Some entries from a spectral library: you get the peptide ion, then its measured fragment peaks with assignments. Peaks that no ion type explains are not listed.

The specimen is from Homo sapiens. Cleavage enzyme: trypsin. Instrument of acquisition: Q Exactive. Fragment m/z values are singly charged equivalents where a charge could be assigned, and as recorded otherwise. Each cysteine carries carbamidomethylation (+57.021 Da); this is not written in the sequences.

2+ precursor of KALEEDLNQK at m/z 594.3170
101.071 9 immonium Q
101.107 7 a1
102.055 2 immonium E
129.102 100 y1-H2O
130.086 13 y1-NH3
147.112 22 y1
182.128 5 b2-H2O
183.112 7 b2-NH3
200.139 7 b2
257.160 13 y2-H2O
258.142 13 y2-NH3
275.170 5 y2
313.222 5 b3
372.184 6 y3-NH3
389.211 11 y3
502.302 9 y4
617.323 6 y5
686.332 12 b6
746.359 11 y6
799.410 7 b7
875.402 13 y7
913.460 4 b8
988.490 28 y8
1059.528 31 y9
How sure: almost certain, 99%